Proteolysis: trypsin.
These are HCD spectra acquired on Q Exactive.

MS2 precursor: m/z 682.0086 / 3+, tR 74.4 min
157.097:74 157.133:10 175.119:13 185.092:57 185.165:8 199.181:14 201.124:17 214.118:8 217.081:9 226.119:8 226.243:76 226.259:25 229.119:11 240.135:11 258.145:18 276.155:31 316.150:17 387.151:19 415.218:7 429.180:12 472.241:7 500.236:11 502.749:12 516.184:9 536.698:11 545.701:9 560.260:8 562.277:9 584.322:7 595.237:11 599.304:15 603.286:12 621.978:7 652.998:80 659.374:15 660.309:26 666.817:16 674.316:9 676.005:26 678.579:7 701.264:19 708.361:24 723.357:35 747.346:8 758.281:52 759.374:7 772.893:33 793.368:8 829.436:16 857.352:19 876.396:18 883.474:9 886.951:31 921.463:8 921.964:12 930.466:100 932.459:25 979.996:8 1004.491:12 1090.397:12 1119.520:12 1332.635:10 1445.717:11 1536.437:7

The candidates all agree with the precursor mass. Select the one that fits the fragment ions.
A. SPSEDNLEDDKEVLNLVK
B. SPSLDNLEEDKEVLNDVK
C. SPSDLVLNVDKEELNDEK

The answer is C. The matched b and y ions number 4 for A, 5 for B and 19 for C.

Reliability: almost certain
Annotated peaks: y2 276.155 | y6 747.346 | y7 876.396 | y8 1004.491 | y8^2+ 502.749 | y9 1119.520 | y9^2+ 560.260 | y11 1332.635 | y11^2+ 666.817 | y12 1445.717 | y12^2+ 723.357 | y13^2+ 772.893 | y14^2+ 829.436 | y15^2+ 886.951 | y16^2+ 930.466 | y17^3+ 652.998 | b2 185.092 | b4 387.151 | b5 500.236 | b6 599.304 | y2-H2O 258.145 | y16-H2O^2+ 921.463 | a2 157.097 | a5 472.241 | precursor-H2O^3+ 676.005 | int DL-CO 201.124 | int NV 214.118 | int DL 229.119 | int SDL 316.150 | int SDLV 415.218 | y16-H2O^2+ isotope 921.964